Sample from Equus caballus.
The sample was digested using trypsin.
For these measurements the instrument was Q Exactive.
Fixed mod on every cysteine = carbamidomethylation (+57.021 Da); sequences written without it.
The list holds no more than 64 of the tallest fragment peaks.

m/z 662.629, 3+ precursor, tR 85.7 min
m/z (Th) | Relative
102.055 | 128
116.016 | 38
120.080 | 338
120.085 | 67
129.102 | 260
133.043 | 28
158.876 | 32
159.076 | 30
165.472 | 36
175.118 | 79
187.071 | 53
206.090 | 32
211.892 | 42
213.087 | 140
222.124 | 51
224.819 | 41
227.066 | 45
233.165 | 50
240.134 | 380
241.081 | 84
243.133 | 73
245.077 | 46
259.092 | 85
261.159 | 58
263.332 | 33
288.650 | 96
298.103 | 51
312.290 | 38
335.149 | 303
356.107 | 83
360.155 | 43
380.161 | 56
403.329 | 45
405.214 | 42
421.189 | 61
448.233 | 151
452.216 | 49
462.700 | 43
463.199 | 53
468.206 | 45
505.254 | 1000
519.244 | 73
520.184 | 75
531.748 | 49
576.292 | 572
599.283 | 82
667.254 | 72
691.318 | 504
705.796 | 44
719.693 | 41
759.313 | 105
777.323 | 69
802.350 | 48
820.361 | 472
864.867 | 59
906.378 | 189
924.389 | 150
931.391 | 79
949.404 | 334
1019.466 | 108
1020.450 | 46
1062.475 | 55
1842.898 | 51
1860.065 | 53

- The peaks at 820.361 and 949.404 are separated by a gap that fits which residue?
  The distance between the peaks is 129.043, which fits the residue mass of glutamate (E), 129.043.

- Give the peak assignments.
  175.118 is y1, 335.149 is y2, 448.233 is y3, 505.254 is y4, 576.292 is y5, 288.650 is y5 2+, 691.318 is y6, 820.361 is y7, 949.404 is y8, 531.748 is y9 2+, 864.867 is y14 2+, 777.323 is b6, 924.389 is b7, 462.700 is b7 2+, 519.244 is b8 2+, 705.796 is b11 2+, 906.378 is b15 2+, 802.350 is y7-H2O, 931.391 is y8-H2O, 240.134 is b2-H2O, 452.216 is b4-H2O, 599.283 is b5-H2O, 759.313 is b6-H2O, 380.161 is b6-H2O 2+, 1019.466 is b8-H2O, 1020.450 is b8-NH3, 102.055 is a1, 159.076 is int DA-CO, 187.071 is int DA, 213.087 is int PD, 227.066 is int ED-H2O, 233.165 is int FL-CO, 241.081 is int EE-H2O, 243.133 is int LE, 245.077 is int ED, 259.092 is int EE, 261.159 is int FL, 360.155 is int PDF, 421.189 is int CFL, 520.184 is int PDFC, 667.254 is int PDFCF, 120.080 is immonium F, 133.043 is immonium C(cam)

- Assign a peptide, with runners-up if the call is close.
  EKPDFCFLEEDAGICR (prob. 0.99)

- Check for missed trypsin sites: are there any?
  No missed sites.

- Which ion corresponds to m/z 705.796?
  The peak at m/z 705.796 comes from b11 2+, that is, the first 11 residues (EKPDFCFLEED), charge 2+.